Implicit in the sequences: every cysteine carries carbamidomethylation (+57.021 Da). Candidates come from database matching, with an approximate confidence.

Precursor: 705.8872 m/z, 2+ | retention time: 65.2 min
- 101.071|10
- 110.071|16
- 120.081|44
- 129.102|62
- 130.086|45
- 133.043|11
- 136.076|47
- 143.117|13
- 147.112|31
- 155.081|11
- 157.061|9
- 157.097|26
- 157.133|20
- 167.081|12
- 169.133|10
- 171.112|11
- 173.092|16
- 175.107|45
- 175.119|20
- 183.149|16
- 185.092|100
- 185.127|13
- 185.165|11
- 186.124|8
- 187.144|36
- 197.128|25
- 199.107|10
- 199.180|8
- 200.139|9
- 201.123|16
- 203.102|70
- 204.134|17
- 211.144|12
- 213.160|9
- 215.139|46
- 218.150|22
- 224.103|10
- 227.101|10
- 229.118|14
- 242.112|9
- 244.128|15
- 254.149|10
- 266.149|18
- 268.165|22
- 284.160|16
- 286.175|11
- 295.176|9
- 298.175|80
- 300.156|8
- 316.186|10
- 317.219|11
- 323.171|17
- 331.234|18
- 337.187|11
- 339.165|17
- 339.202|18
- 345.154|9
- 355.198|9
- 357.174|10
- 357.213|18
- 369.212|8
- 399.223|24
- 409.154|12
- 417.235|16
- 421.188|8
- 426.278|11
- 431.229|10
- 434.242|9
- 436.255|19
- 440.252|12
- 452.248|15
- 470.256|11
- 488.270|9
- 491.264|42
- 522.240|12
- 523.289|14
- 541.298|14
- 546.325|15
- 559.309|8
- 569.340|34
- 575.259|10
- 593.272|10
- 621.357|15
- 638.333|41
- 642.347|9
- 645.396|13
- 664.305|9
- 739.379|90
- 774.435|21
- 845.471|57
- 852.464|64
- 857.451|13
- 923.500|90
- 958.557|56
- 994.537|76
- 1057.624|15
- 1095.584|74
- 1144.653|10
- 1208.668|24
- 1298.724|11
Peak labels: 147.112 y1, 218.150 y2, 331.234 y3, 491.264 y4, 638.333 y5, 739.379 y6, 852.464 y7, 923.500 y8, 994.537 y9, 1095.584 y10, 1208.668 y11, 203.102 b2, 316.186 b3, 417.235 b4, 488.270 b5, 559.309 b6, 129.102 y1-H2O, 130.086 y1-NH3, 200.139 y2-H2O, 201.123 y2-NH3, 185.092 b2-H2O, 298.175 b3-H2O, 399.223 b4-H2O, 470.256 b5-H2O, 541.298 b6-H2O, 175.107 a2, 155.081 int TA-H2O, 157.133 int AI-CO, 173.092 int TA, 185.127 int AI, 187.144 int TL-CO, 197.128 int TL-H2O, 215.139 int TL, 244.128 int TAA, 268.165 int LTA-H2O, 286.175 int LTA, 357.213 int LTAA, 409.154 int TFC, 421.188 int FCL, 522.240 int ITFC, 120.081 imm F, 133.043 imm C(cam)
Interpretation: TTLTAAITFCLAK
Probability correct: 0.99
Other candidates: none found
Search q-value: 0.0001 | Neutral mass: 1409.760 Da | Residues whose order the peaks leave open: none

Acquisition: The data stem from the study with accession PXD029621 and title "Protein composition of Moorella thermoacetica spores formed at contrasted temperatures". The sample is from Moorella thermoacetica ATCC 39073. Sample details: strain: ATCC 39073; material: spores; treatment: sporulation at 55 °C; medium: meat liver agar; extract: total spore protein extract. For digestion, trypsin was used. Spectra were acquired by HCD fragmentation; the instrument was Exactive Plus.